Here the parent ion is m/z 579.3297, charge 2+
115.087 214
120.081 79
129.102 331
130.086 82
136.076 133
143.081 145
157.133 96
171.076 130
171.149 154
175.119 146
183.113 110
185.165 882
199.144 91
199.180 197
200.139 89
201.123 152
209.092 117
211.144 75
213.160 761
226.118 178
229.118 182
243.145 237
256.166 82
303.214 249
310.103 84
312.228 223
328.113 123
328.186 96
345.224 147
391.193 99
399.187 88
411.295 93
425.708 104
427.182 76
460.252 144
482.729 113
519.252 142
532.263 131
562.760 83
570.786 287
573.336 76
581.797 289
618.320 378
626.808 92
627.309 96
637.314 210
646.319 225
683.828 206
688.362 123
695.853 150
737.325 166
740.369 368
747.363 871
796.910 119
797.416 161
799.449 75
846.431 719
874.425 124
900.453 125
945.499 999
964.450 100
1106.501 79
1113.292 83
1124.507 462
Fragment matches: y1 +R 175.12 | y3 +SE 391.19 | y4 +Q 519.25 | y5 +V 618.32 | y6 +E 747.36 | y7 +V 846.43 | y8 +V 945.50 | b2 +LV 213.16 | b3 +V 312.23 | b4 +V 411.30 | a2 185.17 | internal VV-CO 171.15 | internal VV 199.14 | internal VE-CO 201.12 | internal VE 229.12 | internal VVE 328.19
Proposed sequence: LVVVEVQSER
Assignment confidence: 0.99
Modified residues: none; Molecular formula: C50H88N14O17; Precursor error: -0.3 ppm; Cleavages seen: 7 of 9; Source protein: Thioredoxin domain-containing protein (CHLRE_14g624201v5, A0A2K3CY77); Position in protein: 109-118; Residues whose order the peaks leave open: L1-V2, S8-E9

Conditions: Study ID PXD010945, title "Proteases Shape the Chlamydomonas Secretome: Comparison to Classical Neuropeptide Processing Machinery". Sampled organism(s): Chlamydomonas reinhardtii. Recorded for this sample: material: soluble secretome of mating gametes; extract: SDS-PAGE gel slice, tryptic digest. Protease: trypsin. The instrument in this experiment was Orbitrap Fusion.